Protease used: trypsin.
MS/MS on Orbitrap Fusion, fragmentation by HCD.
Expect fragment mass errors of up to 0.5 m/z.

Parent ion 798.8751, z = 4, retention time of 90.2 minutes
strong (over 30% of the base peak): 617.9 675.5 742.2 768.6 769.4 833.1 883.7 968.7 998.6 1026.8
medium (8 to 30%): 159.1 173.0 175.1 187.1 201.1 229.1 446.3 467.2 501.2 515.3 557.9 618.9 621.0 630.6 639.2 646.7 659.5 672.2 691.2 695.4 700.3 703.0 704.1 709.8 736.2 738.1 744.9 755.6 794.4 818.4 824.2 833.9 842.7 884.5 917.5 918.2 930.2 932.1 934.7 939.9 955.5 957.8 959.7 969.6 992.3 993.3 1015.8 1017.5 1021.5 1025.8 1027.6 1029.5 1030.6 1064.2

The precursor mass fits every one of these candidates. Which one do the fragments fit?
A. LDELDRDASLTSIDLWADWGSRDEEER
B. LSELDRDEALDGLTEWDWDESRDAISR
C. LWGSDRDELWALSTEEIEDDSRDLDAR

Answer: B, LSELDRDEALDGLTEWDWDESRDAISR. b and y ions matched to peaks: 10 for A, 19 for B and 6 for C.

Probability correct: 99%
Peak annotations: 175.1: y1, 446.3: y4, 617.9: y10++, 675.5: y11++, 768.6: y12++, 833.1: y13++, 883.7: y14++, 939.9: y15++, 968.7: y16++, 998.6: y25+++, 201.1: b2, 1029.5: b9, 515.3: b9++, 794.4: precursor-H2O++++, 159.1: imm(W), 1030.6: b9 isotope